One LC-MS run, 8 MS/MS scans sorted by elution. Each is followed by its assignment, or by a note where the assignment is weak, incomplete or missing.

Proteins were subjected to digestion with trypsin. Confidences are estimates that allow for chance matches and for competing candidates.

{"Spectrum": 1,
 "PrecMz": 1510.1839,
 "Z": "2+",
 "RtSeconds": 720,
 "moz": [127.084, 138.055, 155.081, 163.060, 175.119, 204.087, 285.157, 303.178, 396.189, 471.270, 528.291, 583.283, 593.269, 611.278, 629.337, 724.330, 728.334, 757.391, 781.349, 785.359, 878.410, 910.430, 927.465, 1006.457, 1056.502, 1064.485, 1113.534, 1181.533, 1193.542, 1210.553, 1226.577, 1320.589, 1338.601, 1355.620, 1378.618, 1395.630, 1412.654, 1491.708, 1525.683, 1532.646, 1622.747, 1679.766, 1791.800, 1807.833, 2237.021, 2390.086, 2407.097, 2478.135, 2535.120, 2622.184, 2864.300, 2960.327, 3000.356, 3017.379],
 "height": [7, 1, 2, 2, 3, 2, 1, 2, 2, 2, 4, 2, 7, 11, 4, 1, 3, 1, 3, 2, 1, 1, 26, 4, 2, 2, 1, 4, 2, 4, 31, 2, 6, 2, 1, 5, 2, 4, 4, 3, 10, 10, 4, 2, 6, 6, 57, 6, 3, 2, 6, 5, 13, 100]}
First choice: GPP[Oxidation]GAVGAP[Oxidation]GP[Oxidation]QGFQGP[Oxidation]AGEP[Oxidation]GEP[Oxidation]GQTGPAGAR
Reliability: 35%
Not ruled out: n/a
Precursor neutral mass: 3018.353 Da
Labelled peaks:
y(1): 175.119
y(3): 303.178
y(5): 471.270
y(6): 528.291
y(7): 629.337
y(8): 757.391
y(10): 927.465
y(11): 1056.502
y(12): 1113.534
y(13): 1226.577
y(14): 1355.620
y(15): 1412.654
b(2): 155.081
b(5): 396.189
y(10)-NH3: 910.430
y(14)-NH3: 1338.601
y(15)-NH3: 1395.630
internal GAVG: 285.157

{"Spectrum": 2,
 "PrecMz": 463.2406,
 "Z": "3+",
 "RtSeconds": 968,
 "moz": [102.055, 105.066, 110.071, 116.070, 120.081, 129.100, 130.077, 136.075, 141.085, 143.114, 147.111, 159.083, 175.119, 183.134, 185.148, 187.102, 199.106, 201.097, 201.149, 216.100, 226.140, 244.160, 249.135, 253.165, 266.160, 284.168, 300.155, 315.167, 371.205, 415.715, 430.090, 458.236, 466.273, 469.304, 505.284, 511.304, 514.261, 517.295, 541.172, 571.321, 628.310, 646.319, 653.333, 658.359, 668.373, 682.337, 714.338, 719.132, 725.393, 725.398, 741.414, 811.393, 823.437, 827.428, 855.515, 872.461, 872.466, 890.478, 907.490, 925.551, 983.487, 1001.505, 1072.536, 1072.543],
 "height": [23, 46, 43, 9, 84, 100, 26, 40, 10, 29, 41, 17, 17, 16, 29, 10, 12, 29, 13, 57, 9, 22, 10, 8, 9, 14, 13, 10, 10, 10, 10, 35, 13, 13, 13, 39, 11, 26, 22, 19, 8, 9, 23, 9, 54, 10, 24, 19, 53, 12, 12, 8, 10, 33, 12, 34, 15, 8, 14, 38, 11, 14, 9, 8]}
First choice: SQVAEFGPLSSHK via the M+1 peak
Reliability: 99%
Not ruled out: n/a
Molecular formula: C61H95N17O20 | Precursor neutral mass: 1386.700 Da (M+1 peak) | Order not fixed by the main ion series: S1-Q2
Labelled peaks:
y(1): 147.111
y(2): 284.168
y(3): 371.205
y(4): 458.236
y(5): 571.321
y(6): 668.373
y(7): 725.393
y(8): 872.461
y(9): 1001.505
y(10): 1072.543
b(2): 216.100
b(3): 315.167
y(2)-H2O: 266.160
y(9)-H2O: 983.487
internal VAE: 300.155
immonium E: 102.055
immonium H: 110.071
immonium F: 120.081

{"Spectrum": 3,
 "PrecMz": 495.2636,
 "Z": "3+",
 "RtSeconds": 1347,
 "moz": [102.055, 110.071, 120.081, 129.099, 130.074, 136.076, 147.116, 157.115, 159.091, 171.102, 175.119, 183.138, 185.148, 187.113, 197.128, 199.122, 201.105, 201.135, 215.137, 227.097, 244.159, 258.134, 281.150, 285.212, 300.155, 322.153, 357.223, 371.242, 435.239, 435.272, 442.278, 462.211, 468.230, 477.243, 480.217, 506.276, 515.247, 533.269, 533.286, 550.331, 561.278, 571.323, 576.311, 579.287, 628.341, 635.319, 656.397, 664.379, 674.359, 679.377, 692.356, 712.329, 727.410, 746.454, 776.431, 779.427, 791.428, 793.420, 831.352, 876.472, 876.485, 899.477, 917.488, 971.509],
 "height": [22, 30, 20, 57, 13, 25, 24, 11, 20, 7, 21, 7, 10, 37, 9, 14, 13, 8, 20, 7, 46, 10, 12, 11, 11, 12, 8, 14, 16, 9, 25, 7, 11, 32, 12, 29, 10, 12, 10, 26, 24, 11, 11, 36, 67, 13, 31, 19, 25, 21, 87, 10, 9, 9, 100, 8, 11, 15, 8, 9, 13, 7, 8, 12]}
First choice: EGVHGVLVGEALM[Oxidation]R via the M+1 peak
Reliability: 99%
Not ruled out: n/a
Molecular formula: C63H107N19O20S | Precursor neutral mass: 1482.769 Da (M+1 peak) | Order not fixed by the main ion series: E1-G5, L7-V8
Labelled peaks:
y(1): 175.119
y(2): 322.153
y(3): 435.239
y(4): 506.276
y(5): 635.319
b(5): 480.217
b(6): 579.287
b(8): 791.428
y(3)-CH4SO: 371.242
y(4)-CH4SO: 442.278
y(5)-CH4SO: 571.323
y(6)-CH4SO: 628.341
y(7)-CH4SO: 727.410
b(5)-H2O: 462.211
b(6)-H2O: 561.278
b(7)-H2O: 674.359
a(1): 102.055
immonium H: 110.071

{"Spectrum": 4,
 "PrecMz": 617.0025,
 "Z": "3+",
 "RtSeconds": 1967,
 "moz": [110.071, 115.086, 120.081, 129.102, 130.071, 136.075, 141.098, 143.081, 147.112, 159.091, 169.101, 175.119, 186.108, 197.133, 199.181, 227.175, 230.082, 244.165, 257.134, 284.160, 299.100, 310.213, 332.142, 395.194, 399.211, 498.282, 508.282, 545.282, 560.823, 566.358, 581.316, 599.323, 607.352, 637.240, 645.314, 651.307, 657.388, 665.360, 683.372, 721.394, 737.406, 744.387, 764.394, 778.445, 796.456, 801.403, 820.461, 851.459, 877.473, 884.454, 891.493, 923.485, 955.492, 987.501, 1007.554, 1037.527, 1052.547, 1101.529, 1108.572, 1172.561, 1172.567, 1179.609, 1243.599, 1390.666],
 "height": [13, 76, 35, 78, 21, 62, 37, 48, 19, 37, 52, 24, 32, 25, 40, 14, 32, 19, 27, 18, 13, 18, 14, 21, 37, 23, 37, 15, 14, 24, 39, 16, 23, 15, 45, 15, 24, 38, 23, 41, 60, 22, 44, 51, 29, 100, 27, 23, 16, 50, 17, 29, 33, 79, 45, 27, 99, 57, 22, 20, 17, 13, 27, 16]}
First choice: ETAGKPVIPAYNVLM[Oxidation]TK via the M+1 peak
Reliability: 99%
Not ruled out: n/a
Molecular formula: C83H138N20O25S | Precursor neutral mass: 1847.986 Da (M+1 peak) | Order not fixed by the main ion series: E1-V7, M15-T16
Labelled peaks:
y(1): 147.112
y(3): 395.194
y(4): 508.282
y(5): 607.352
y(6): 721.394
y(7): 884.454
y(8): 955.492
y(9): 1052.547
b(7): 683.372
b(8): 796.456
b(16)++: 851.459
y(1)-H2O: 129.102
y(6)-CH4SO: 657.388
y(7)-CH4SO: 820.461
y(8)-CH4SO: 891.493
b(7)-H2O: 665.360
b(8)-H2O: 778.445
internal PVI: 310.213
immonium Y: 136.075

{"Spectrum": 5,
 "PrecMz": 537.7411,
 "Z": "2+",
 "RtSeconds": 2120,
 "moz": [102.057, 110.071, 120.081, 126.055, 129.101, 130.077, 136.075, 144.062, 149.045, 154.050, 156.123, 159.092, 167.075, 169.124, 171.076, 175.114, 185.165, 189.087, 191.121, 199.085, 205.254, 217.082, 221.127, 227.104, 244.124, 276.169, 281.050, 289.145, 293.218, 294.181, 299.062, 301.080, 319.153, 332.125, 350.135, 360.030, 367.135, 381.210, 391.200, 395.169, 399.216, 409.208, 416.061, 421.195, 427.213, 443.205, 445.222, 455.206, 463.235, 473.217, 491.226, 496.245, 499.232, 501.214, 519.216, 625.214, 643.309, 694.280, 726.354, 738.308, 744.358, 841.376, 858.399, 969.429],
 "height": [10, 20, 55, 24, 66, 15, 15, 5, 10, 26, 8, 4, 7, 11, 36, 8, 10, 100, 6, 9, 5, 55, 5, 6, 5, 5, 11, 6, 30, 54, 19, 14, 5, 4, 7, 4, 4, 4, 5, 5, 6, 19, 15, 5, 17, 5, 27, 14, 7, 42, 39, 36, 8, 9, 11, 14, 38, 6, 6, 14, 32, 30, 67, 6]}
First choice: SENTFSDFK
Reliability: 99%
Not ruled out: n/a
Molecular formula: C47H67N11O18 | Precursor neutral mass: 1073.468 Da | Order not fixed by the main ion series: S1-E2, F8-K9
Labelled peaks:
y(2): 294.181
y(3): 409.208
y(4): 496.245
y(5): 643.309
y(6): 744.358
y(7): 858.399
b(2): 217.082
y(1)-H2O: 129.101
y(2)-H2O: 276.169
y(3)-H2O: 391.200
y(7)-NH3: 841.376
y(7)-NH3++: 421.195
y(8)-H2O: 969.429
a(2): 189.087
internal FSD-H2O: 332.125
internal FSD: 350.135
immonium E: 102.057
immonium F: 120.081

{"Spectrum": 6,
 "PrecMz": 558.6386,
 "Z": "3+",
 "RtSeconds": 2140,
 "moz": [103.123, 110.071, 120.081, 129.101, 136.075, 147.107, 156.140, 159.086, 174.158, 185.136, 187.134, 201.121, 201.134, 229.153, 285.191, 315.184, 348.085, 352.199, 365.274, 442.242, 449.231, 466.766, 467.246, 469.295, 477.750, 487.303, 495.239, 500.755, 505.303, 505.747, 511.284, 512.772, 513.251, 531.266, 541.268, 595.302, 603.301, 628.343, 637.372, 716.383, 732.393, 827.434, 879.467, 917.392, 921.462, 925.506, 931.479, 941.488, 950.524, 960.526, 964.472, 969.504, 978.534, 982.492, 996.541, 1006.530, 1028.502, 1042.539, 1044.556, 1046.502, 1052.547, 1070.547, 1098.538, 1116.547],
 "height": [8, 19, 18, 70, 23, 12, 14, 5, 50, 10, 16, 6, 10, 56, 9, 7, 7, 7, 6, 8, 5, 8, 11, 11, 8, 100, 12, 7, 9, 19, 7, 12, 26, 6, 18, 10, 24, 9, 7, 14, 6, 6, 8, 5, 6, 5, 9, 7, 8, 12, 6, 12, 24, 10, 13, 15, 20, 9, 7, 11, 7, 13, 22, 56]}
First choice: TIHYILSQLYQHR via the M+2 peak
Reliability: 70%
Not ruled out: n/a
Precursor neutral mass: 1672.894 Da (M+2 peak)
Labelled peaks:
y(4): 603.301
y(5): 716.383
y(7): 931.479
y(8): 1044.556
b(3): 352.199
b(5): 628.343
immonium H: 110.071
immonium Y: 136.075

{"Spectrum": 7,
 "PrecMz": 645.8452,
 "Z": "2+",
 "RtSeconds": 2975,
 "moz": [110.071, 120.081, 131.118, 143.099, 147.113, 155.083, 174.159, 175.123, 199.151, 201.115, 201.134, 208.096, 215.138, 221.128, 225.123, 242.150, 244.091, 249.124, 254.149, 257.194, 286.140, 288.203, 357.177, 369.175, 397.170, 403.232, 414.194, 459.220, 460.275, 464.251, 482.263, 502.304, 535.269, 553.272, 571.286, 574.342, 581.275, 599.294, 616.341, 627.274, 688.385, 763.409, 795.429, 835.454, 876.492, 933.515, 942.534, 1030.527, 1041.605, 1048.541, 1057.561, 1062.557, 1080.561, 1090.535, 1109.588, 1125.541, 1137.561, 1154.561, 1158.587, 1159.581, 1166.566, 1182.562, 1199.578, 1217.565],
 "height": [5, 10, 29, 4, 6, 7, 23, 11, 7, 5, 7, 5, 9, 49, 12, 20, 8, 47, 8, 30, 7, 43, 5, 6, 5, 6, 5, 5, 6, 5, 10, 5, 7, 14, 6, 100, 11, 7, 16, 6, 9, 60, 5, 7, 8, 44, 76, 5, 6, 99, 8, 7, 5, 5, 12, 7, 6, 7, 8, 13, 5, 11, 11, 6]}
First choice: LQDGIFNVDLR via the M+1 peak
Reliability: 99%
Not ruled out: n/a
Molecular formula: C57H92N16O18 | Precursor neutral mass: 1289.676 Da (M+1 peak) | Order not fixed by the main ion series: L1-Q2, N7-V8, L10-R11
Labelled peaks:
y(2): 288.203
y(3): 403.232
y(5): 616.341
y(6): 763.409
y(7): 876.492
y(8): 933.515
y(9): 1048.541
b(2): 242.150
b(3): 357.177
b(4): 414.194
y(9)-H2O: 1030.527
y(10)-H2O: 1158.587
y(10)-NH3: 1159.581
b(2)-NH3: 225.123
b(4)-NH3: 397.170
internal DGI: 286.140
immonium F: 120.081

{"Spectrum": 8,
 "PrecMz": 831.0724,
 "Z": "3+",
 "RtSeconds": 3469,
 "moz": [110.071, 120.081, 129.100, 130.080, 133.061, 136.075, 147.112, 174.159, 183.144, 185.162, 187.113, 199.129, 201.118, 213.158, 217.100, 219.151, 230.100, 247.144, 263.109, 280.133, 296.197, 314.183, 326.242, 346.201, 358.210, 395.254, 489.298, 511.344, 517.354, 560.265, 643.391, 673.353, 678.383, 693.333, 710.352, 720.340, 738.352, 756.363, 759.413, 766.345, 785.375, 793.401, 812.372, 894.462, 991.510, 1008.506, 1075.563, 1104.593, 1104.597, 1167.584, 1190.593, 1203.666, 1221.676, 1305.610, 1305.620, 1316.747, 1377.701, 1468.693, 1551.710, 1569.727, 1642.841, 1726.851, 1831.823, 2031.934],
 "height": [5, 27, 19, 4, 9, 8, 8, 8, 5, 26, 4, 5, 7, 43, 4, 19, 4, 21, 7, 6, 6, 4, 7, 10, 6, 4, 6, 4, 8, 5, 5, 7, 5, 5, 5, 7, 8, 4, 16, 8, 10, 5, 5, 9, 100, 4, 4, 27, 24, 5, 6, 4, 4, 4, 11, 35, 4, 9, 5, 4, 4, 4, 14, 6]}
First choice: FVVLTVFDTYDDDDEVKGATIK via the M+1 peak
Reliability: 90%
Not ruled out: n/a
Molecular formula: C113H172N24O39 | Precursor neutral mass: 2490.195 Da (M+1 peak) | Order not fixed by the main ion series: F1-V2, V3-L4, T5-V6, F7-D8, D13-K17, G18-I21
Labelled peaks:
y(1): 147.112
y(5): 489.298
y(10): 1075.563
y(11): 1190.593
y(12): 1305.620
y(13): 1468.693
y(14): 1569.727
y(14)++: 785.375
y(16): 1831.823
y(18): 2031.934
b(2): 247.144
y(14)-H2O: 1551.710
a(2): 219.151
internal KGAT: 358.210
immonium F: 120.081
immonium Y: 136.075